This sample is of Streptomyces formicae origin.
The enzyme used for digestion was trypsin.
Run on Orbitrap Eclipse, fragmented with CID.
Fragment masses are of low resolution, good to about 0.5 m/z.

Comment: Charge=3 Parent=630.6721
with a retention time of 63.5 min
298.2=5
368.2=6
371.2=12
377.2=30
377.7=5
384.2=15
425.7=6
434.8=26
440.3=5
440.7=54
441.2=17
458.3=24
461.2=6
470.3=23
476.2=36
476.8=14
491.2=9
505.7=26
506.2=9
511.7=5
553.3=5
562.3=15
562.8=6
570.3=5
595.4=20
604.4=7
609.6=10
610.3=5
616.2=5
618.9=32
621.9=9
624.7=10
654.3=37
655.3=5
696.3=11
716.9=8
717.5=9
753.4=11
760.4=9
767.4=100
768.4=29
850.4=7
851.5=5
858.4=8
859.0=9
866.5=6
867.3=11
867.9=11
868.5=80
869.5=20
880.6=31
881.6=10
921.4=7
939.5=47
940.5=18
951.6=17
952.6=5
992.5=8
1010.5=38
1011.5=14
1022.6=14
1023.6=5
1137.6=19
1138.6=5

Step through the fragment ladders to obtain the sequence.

The precursor ion (m/z 630.6721, charge 3+) has a neutral mass of 1888.994 Da.

Here is the y series, read from the C-terminus and starting from water plus a proton (19.018):
y 371.2: +352.2 = an unresolved gap
y 458.3: +87.1 = S
y 595.4: +137.1 = H
y 696.3: +100.9 = T
y 753.4: +57.1 = G
y 868.5: +115.1 = D
y 939.5: +71.0 = A
y 1010.5: +71.0 = A
MH+ - last y ion: 879.5 = an unresolved gap

Reading the b ions from the N-terminus, with a proton (1.007) as the start:
b 491.2: +490.2 = a gap that may be W, or A + D, or E + G, or S + V, after taking off the terminal +304.21 (this step gives no order)
b 654.3: +163.1 = Y
b 767.4: +113.1 = L/I
b 880.6: +113.2 = L/I
b 951.6: +71.0 = A
b 1022.6: +71.0 = A
b 1137.6: +115.0 = D

That gives <490.2>YLLAADGTHS<352.2>; these steps do not settle the rest. Read L as L or I.

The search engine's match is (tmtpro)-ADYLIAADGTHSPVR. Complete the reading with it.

The gap of 490.2 is (tmtpro)-AD, calculated 490.271.
The gap of 352.2 is PVR, calculated 352.222.
Calculated mass 1888.997 Da; observed 1888.994 Da.

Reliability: 99%
Annotation:
  371.2 y3
  458.3 y4
  595.4 y5
  298.2 y5++
  696.3 y6
  753.4 y7
  377.2 y7++
  868.5 y8
  434.8 y8++
  939.5 y9
  470.3 y9++
  1010.5 y10
  562.3 y11++
  618.9 y12++
  491.2 b2
  654.3 b3
  767.4 b4
  880.6 b5
  440.7 b5++
  951.6 b6
  1022.6 b7
  511.7 b7++
  1137.6 b8
  716.9 b11++
  760.4 b12++
  858.4 b14++
  440.3 y4-H2O
  441.2 y4-NH3
  368.2 y7-H2O++
  850.4 y8-H2O
  425.7 y8-H2O++
  992.5 y10-H2O
  553.3 y11-H2O++
  505.7 y10++ or y14+++
  624.7 p-H2O+++
  655.3 b3 isotope
  768.4 b4 isotope
  869.5 y8 isotope
  881.6 b5 isotope
  940.5 y9 isotope
  952.6 b6 isotope
  1011.5 y10 isotope
  1023.6 b7 isotope
  1138.6 b8 isotope